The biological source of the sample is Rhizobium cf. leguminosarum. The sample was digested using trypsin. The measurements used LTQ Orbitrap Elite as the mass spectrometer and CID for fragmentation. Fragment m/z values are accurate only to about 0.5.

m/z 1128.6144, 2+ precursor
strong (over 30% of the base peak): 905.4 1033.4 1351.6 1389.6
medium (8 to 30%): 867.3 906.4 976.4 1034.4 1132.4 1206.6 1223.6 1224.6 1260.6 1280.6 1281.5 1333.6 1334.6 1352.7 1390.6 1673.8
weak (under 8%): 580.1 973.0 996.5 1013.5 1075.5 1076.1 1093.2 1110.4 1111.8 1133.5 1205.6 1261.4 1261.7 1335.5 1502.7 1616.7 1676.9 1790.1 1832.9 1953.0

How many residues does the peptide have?
Peptide length = 21 residues.

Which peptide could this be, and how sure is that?
IVVLSAGNIEQVGAPLDLYER
Confidence in the match: 99%

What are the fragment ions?
580.1 [y4]; 905.4 [y7]; 976.4 [y8]; 1033.4 [y9]; 1132.4 [y10]; 1260.6 [y11]; 1389.6 [y12]; 1502.7 [y13]; 1616.7 [y14]; 1673.8 [y15]; 973.0 [y18(2+)]; 867.3 [b9]; 996.5 [b10]; 1223.6 [b12]; 1280.6 [b13]; 1351.6 [b14]; 1676.9 [b17]; 1953.0 [b19]; 1013.5 [y19-H2O(2+)]; 1205.6 [b12-H2O]; 1206.6 [b12-NH3]; 1333.6 [b14-H2O]; 906.4 [y7 13C]; 1034.4 [y9 13C]; 1133.5 [y10 13C]; 1224.6 [b12 13C]; 1261.4 [y11 13C]; 1281.5 [b13 13C]; 1352.7 [b14 13C]; 1390.6 [y12 13C]

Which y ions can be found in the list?
y4, y7, y8, y9, y10, y11, y12, y13, y14, y15 and y18.

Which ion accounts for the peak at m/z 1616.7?
Peak at m/z 1616.7, assigned y14: the last 14 residues (NIEQVGAPLDLYER), charge 1+.

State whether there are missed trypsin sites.
None.